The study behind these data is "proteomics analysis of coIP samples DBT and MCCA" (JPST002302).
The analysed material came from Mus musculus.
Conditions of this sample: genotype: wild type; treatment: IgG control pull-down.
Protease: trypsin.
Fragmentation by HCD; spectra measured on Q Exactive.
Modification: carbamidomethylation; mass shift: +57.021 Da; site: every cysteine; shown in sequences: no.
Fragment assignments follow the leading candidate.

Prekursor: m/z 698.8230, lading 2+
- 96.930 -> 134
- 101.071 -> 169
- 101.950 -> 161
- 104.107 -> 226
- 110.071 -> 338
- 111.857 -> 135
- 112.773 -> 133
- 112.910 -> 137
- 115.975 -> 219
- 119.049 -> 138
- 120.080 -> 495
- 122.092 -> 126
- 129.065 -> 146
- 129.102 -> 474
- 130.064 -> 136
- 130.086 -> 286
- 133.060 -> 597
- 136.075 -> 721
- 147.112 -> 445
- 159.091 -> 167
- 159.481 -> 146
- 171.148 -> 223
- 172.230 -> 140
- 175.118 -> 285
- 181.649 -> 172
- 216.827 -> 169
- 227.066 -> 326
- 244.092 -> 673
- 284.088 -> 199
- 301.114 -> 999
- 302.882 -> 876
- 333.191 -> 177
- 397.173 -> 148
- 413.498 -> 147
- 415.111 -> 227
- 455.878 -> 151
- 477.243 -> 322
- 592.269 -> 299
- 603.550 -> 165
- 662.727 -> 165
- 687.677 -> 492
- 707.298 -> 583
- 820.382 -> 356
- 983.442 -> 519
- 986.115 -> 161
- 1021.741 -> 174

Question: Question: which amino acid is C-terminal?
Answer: Lysine, K.

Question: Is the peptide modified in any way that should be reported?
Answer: Yes, deamidation on N7.

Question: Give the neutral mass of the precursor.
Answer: The expression (m/z − 1.00728) × 2 evaluates to 1395.631 Da.

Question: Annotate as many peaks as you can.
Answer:
101.071  immonium Q
129.102  y1-H2O
130.086  y1-NH3
136.075  immonium Y
147.112  y1
159.091  immonium W
227.066  b2-NH3
244.092  b2
284.088  b3-NH3
301.114  b3
333.191  y2
397.173  b4-NH3
477.243  y4
592.269  y5
707.298  y6
820.382  y7
983.442  y8

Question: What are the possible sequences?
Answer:
  DQGLYIN(+0.98)DGSWK, probability 99%

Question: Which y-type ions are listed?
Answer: y1, y2, y4, y5, y6, y7 and y8.